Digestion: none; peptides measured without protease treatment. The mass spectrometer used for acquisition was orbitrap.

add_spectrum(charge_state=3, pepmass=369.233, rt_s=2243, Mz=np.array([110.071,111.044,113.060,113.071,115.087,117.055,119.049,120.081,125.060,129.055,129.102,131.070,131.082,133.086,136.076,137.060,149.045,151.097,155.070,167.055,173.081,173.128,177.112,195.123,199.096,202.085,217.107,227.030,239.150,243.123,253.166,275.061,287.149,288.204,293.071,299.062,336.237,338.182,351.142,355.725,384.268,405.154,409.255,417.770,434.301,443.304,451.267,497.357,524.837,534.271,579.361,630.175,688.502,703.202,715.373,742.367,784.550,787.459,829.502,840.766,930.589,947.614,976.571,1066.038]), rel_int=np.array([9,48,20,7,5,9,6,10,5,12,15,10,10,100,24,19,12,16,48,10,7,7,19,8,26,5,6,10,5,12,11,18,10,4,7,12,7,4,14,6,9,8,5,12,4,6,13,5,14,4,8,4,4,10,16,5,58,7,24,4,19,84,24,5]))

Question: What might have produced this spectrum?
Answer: GTLRVKLRY
Reliability: confident, 99%
Next best: n/a

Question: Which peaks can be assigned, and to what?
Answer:
338.18 → y2
451.27 → y3
579.36 → y4
417.77 → y6^2
947.61 → y7
524.84 → y8^2
409.26 → y6-NH3^2
930.59 → y7-NH3
131.08 → a2
497.36 → LRVK internal
136.08 → immonium Y

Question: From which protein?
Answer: Neuropilin-1 (NRP1, O14786), residues 734 to 742.

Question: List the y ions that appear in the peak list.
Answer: y2, y3, y4, y6, y7 and y8.